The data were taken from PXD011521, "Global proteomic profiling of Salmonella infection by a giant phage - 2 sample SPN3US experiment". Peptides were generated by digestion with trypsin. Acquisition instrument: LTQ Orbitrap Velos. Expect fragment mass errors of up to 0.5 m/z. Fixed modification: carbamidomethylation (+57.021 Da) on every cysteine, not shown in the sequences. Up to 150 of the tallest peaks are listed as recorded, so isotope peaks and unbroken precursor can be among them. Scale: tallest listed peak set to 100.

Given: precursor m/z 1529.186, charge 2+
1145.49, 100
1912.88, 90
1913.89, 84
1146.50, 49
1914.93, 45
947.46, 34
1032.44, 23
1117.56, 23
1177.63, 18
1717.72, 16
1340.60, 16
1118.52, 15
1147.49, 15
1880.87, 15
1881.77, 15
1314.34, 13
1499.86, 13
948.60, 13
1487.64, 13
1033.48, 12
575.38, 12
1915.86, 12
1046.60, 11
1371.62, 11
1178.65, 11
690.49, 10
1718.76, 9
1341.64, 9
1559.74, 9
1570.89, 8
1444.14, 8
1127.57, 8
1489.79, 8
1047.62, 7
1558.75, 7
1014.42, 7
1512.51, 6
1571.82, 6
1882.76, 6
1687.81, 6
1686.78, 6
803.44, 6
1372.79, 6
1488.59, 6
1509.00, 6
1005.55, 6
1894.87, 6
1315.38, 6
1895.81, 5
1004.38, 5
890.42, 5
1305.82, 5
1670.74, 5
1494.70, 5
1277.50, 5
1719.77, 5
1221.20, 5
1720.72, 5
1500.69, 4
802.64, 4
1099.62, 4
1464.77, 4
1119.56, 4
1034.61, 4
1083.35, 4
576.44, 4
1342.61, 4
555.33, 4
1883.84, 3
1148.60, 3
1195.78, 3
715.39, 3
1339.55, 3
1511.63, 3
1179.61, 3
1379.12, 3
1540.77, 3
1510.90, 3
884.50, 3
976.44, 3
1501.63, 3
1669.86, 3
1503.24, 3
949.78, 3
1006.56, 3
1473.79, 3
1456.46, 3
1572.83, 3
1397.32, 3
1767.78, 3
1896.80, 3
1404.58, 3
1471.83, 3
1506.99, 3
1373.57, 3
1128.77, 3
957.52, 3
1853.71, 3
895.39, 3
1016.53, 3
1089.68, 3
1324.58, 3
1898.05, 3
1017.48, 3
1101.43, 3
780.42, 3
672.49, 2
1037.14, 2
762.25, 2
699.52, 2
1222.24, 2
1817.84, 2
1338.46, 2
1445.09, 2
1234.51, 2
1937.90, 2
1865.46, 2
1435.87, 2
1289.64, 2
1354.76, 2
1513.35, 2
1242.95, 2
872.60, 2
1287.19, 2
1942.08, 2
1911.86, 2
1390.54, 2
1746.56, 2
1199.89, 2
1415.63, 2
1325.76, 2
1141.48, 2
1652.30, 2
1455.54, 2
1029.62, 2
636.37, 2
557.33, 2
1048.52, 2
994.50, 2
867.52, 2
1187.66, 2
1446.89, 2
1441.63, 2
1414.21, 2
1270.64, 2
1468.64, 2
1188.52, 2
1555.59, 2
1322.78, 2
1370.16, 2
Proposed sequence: GIMEGEYDHLPEQAFYMVGSIDEAVEK
ID confidence: secure, 99%
Other possibilities: nothing close
Molecular formula: C135H201N31O46S2
Calculated monoisotopic mass: 3056.3783 Da
Intensity explained: 63%
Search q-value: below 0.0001
What each peak is:
- 557.33: y5-H2O
- 575.38: y5
- 576.44: y5 iso1
- 690.49: y6
- 762.25: b7-H2O
- 780.42: b7
- 803.44: y7
- 890.42: y8
- 895.39: b8
- 947.46: y9
- 948.60: y9 iso1
- 1014.42: b9-H2O
- 1032.44: b9
- 1033.48: b9 iso1
- 1046.60: y10
- 1047.62: y10 iso1
- 1117.56: a10
- 1127.57: b10-H2O
- 1145.49: b10
- 1146.50: b10 iso1
- 1177.63: y11
- 1178.65: y11 iso1
- 1314.34: y23(2+)
- 1340.60: y12
- 1341.64: y12 iso1
- 1371.62: b12
- 1372.79: b12 iso1
- 1487.64: y13
- 1488.59: y13 iso1
- 1499.86: b13
- 1540.77: y14-H2O
- 1558.75: y14
- 1570.89: b14
- 1571.82: b14 iso1
- 1686.78: y15
- 1687.81: y15 iso1
- 1717.72: b15
- 1718.76: b15 iso1
- 1880.87: b16
- 1881.77: b16 iso1
- 1894.87: y17-H2O
- 1912.88: y17
- 1913.89: y17 iso1